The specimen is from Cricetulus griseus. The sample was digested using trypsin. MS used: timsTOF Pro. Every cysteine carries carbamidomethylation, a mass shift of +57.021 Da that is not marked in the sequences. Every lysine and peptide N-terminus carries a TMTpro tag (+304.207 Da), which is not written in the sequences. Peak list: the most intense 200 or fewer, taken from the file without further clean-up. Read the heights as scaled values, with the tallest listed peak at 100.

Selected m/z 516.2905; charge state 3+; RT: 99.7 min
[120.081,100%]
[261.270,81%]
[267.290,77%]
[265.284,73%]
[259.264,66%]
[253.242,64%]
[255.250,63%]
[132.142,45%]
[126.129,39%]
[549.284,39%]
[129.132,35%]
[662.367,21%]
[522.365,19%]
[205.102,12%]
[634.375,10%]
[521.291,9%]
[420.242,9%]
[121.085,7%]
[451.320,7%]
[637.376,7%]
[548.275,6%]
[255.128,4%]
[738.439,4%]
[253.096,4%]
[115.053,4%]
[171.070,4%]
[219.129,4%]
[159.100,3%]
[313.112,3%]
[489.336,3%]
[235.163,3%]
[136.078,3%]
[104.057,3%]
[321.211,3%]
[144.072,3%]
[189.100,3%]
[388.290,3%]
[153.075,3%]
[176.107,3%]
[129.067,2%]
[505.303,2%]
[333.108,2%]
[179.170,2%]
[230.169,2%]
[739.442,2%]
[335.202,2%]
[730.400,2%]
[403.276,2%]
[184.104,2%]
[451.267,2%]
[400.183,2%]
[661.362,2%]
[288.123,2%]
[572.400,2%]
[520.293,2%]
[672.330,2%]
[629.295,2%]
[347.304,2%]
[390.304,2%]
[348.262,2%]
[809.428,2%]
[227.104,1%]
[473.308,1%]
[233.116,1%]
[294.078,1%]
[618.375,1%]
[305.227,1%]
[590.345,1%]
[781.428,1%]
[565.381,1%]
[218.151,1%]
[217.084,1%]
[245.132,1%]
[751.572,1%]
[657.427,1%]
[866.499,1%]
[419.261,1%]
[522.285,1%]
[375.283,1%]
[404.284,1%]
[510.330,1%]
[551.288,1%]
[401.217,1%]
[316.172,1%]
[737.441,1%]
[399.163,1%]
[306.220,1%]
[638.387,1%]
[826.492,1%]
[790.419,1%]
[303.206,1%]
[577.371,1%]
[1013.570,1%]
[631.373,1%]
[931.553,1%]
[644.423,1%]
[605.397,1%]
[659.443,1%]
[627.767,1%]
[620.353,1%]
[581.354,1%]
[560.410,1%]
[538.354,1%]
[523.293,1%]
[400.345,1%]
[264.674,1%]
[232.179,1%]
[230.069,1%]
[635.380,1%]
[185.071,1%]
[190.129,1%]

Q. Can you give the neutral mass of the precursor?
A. Neutral mass = 3 × (m/z − 1.00728) = 1545.850 Da.

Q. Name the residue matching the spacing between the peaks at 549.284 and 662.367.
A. Between the peaks lies a gap of 113.083, matching leucine or isoleucine (L/I), for which the residue mass is 113.084.

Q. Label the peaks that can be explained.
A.
451.320  y1
522.365  y2
637.376  y3
738.439  y4
420.242  b1
549.284  b2
662.367  b3
809.428  b4
620.353  y3-NH3
521.291  a2
634.375  a3
120.081  F immonium
126.129  tag reporter
129.132  tag reporter
132.142  tag reporter
121.085  F immonium M+1
635.380  a3 M+1
739.442  y4 M+1

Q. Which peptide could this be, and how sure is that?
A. DELFTDAK (99%)

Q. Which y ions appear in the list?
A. y1, y2, y3 and y4.

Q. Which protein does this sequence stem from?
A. Carnitine O-palmitoyltransferase 2, mitochondrial (Cpt2, G3GTN3), residues 233 to 240.

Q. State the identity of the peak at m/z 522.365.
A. m/z: 522.365 | Ion: y2 | Description: the last 2 residues (AK), charge 1+

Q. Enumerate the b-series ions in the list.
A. b1, b2, b3 and b4.